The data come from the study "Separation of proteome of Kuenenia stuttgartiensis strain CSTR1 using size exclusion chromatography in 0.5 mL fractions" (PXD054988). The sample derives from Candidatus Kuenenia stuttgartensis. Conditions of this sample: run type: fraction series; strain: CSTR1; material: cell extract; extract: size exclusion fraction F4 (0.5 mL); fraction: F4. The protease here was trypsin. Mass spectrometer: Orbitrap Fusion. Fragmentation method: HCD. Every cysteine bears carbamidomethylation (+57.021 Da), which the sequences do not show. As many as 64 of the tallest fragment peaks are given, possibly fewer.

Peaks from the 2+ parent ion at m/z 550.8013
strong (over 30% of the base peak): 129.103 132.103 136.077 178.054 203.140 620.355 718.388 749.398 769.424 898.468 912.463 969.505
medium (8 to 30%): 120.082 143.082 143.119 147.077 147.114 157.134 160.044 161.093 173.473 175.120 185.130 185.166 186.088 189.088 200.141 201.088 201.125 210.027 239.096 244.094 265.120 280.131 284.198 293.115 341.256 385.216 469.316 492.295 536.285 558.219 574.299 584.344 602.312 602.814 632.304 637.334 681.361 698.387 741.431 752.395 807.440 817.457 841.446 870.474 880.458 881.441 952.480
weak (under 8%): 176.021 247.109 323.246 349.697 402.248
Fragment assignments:
| m/z | ion |
|---|---|
| 132.103 | y1 |
| 203.140 | y2 |
| 341.256 | b3 |
| 469.316 | b4 |
| 584.344 | b5 |
| 698.387 | b6 |
| 349.697 | b6(2+) |
| 769.424 | b7 |
| 385.216 | b7(2+) |
| 898.468 | b8 |
| 969.505 | b9 |
| 185.130 | y2-H2O |
| 323.246 | b3-H2O |
| 681.361 | b6-NH3 |
| 752.395 | b7-NH3 |
| 880.458 | b8-H2O |
| 881.441 | b8-NH3 |
| 952.480 | b9-NH3 |
| 741.431 | a7 |
| 870.474 | a8 |
Ranking:
1. KLVQDNAEAL (secure)
Modifications: none
Elemental formula: C47H81N13O17
Calculated mass: 1099.5873 Da
Precursor error: +0.6 ppm
Intensity explained: 42%
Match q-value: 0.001
Protein: Small ribosomal subunit protein uS4 (rpsD, A0A2C9CID0)
Position in protein: 178-187
Protein's organism: Kuenenia stuttgartiensis
Neutral mass: 1099.588 Da